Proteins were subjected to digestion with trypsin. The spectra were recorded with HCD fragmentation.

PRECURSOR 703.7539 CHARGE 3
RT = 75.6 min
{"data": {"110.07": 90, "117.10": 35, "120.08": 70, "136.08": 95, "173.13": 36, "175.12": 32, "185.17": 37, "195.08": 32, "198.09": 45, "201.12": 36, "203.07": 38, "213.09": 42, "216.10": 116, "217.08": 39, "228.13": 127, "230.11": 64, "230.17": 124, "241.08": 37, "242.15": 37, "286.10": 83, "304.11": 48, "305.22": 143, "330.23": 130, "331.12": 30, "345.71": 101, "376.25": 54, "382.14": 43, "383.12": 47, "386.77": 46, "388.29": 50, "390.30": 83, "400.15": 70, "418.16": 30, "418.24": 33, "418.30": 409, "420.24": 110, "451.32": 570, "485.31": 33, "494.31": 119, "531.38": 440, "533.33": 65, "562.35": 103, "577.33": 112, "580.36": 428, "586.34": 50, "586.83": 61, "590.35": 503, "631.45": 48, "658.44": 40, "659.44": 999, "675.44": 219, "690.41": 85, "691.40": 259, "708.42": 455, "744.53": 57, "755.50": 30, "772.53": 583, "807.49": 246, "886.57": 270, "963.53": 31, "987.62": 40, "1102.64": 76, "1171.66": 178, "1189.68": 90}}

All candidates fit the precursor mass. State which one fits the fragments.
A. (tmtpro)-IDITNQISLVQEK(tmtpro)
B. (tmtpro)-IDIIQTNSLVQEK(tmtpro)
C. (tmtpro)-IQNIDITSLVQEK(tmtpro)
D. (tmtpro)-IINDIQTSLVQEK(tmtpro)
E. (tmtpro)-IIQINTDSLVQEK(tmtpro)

Answer: E

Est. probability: 0.99
What each peak is: int. SL-CO at 173.13 | int. NT-H2O at 198.09 | int. SL at 201.12 | int. DS at 203.07 | int. NT at 216.10 | int. TD at 217.08 | int. IN at 228.13 | int. IQ at 242.15 | int. TDS-H2O at 286.10 | int. TDS at 304.11 | intact tag at 305.22 | int. NTD at 331.12 | y3-H2O^2 at 345.71 | a1 at 390.30 | int. NTDS at 418.16 | b1 at 418.30 | y1 at 451.32 | b2 at 531.38 | y2-H2O at 562.35 | y2 at 580.36 | a3 at 631.45 | b3 at 659.44 | y3-H2O at 690.41 | y3-NH3 at 691.40 | y3 at 708.42 | a4 at 744.53 | b4-NH3 at 755.50 | b4 at 772.53 | y4 at 807.49 | b5 at 886.57 | b6 at 987.62 | b7 at 1102.64 | b8-H2O at 1171.66 | b8 at 1189.68